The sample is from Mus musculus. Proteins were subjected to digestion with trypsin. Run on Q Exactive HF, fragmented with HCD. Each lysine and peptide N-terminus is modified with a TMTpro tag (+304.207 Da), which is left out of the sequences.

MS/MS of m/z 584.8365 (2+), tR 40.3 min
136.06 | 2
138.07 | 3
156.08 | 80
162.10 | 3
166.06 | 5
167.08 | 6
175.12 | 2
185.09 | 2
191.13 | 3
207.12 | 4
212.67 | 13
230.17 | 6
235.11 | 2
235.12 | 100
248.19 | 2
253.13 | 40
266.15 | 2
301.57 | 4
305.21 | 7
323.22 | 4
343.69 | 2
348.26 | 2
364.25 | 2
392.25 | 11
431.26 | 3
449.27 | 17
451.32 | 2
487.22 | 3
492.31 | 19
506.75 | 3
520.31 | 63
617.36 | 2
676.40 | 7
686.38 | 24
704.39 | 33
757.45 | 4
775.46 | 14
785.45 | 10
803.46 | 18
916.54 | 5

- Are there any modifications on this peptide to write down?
  Modifications to report: none.

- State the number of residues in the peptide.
  Residue count: 9.

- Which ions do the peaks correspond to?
  156.08	y1
253.13	y2
392.25	b1
449.27	b2
520.31	b3
617.36	b4
704.39	b5
803.46	b6
916.54	b7
138.07	y1-H2O
235.12	y2-H2O
431.26	b2-H2O
686.38	b5-H2O
785.45	b6-H2O
364.25	a1
492.31	a3
676.40	a5
775.46	a6
167.08	internal PS-H2O
185.09	internal PS
305.21	whole tag

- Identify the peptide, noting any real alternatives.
  #1 SGAPSVLPH | very strong, 99%

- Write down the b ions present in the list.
  b1, b2, b3, b4, b5, b6 and b7.